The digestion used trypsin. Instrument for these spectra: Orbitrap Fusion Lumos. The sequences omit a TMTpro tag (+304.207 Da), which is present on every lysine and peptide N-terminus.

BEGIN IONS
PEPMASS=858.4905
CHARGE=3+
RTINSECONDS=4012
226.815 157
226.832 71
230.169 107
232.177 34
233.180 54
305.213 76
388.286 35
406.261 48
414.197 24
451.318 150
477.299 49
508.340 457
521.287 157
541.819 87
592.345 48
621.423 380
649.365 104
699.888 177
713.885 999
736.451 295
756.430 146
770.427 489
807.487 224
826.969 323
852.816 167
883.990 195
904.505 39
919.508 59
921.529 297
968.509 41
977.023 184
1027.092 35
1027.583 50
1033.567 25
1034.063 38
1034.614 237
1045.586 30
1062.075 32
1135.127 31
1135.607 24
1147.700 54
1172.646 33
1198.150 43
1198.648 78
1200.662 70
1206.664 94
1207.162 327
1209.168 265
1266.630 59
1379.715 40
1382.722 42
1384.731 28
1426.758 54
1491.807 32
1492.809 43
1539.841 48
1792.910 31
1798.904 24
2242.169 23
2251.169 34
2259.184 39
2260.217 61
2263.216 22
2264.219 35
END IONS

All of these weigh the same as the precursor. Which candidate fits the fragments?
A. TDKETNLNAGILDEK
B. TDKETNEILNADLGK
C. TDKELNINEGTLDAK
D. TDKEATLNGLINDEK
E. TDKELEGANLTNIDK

B: TDKETNEILNADLGK. In terms of matched b and y ions, the counts are 11 for A, 25 for B, 8 for C, 9 for D and 8 for E.

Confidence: 99%
Fragment ions: 305.213 -> cleaved tag; 406.261 -> b(1); 414.197 -> int(LNAD); 451.318 -> y(1); 477.299 -> b(3)++; 508.340 -> y(2); 521.287 -> b(2); 541.819 -> b(4)++; 592.345 -> b(5)++; 621.423 -> y(3); 649.365 -> b(6)++; 713.885 -> b(7)++; 736.451 -> y(4); 770.427 -> b(8)++; 807.487 -> y(5); 826.969 -> b(9)++; 852.816 -> parent-NH3+++; 883.990 -> b(10)++; 904.505 -> y(6)-NH3; 919.508 -> b(11)++; 921.529 -> y(6); 968.509 -> b(12)-NH3++; 977.023 -> b(12)++; 1027.092 -> y(13)++; 1033.567 -> b(13)++; 1034.063 -> b(13)++ M+1; 1034.614 -> y(7); 1062.075 -> b(14)++; 1147.700 -> y(8); 1426.758 -> b(7); 1539.841 -> b(8)